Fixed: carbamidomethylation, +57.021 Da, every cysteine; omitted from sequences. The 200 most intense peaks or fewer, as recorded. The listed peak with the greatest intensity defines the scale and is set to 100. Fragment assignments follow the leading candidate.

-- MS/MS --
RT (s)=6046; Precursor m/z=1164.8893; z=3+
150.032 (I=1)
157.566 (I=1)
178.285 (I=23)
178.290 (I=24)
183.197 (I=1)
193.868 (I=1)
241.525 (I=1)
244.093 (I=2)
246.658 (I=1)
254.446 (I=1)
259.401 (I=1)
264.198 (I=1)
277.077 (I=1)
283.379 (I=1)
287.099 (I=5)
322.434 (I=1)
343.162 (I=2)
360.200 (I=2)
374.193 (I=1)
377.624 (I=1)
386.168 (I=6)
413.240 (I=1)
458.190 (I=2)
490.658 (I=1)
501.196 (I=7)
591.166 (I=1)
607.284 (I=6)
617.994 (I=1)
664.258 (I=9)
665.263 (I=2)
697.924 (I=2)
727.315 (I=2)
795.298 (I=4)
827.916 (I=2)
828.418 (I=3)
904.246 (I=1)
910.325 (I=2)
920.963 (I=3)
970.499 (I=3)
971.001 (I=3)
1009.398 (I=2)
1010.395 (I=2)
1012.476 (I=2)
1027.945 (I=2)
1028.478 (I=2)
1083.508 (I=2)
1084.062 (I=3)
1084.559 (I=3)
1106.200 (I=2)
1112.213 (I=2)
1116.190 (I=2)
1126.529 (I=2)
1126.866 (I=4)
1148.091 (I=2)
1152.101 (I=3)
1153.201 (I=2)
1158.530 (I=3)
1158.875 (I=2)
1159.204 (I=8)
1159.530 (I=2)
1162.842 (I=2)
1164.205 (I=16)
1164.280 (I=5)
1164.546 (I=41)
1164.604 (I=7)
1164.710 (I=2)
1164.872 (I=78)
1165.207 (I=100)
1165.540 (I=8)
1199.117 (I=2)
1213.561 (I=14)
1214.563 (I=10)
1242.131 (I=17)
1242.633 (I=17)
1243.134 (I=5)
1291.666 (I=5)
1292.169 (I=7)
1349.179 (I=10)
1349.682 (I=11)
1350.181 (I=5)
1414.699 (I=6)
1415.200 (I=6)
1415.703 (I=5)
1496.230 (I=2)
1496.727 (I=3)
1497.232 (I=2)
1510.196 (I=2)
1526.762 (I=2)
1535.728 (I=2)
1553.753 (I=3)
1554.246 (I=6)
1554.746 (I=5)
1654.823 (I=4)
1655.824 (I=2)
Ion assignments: nothing assigned
Rank 1: unidentified
Neutral mass: 3491.646 Da

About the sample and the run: Sample source (organism): Escherichia coli. Sample details: fraction: peptide SEC fraction 6. The sample was digested using trypsin. Note that the data were acquired on Orbitrap Fusion Lumos with HCD fragmentation.